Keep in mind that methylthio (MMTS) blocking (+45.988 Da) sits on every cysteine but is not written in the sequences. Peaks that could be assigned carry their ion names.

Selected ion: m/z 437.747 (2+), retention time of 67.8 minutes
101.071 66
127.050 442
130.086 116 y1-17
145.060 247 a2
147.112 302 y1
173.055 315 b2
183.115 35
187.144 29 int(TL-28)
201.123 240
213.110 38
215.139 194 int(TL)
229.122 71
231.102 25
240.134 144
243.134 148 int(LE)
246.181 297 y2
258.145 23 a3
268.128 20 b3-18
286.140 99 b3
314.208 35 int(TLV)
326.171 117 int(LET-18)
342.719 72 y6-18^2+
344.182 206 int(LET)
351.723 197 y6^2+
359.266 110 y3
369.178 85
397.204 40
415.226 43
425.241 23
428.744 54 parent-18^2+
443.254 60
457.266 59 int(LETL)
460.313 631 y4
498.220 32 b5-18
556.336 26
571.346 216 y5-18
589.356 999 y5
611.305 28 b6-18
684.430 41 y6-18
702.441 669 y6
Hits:
- GDLETLVK - 99%
Modified residues: none; Elemental formula: C38H67N9O14; Calculated mass: 873.4807 Da; Intensity explained: 80%; Bond coverage: 6 of 7; From protein: GST N-terminal domain-containing protein (HPBE_LOCUS19798, A0A183GCB3); Protein positions: 120-127; Observed mass: 873.479 Da; Order not fixed by the main ion series: G1-D2

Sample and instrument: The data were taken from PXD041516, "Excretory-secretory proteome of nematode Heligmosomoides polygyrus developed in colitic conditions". The sample was taken from Heligmosomoides polygyrus bakeri. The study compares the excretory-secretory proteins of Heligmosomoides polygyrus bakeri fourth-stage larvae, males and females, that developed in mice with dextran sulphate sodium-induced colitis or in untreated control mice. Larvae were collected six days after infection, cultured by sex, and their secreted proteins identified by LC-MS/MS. Sample conditions: material: excretory-secretory products; time: L4 stage (6 days post infection). The peptides come from proteins digested with trypsin. Instrument for these spectra: LTQ Orbitrap Elite.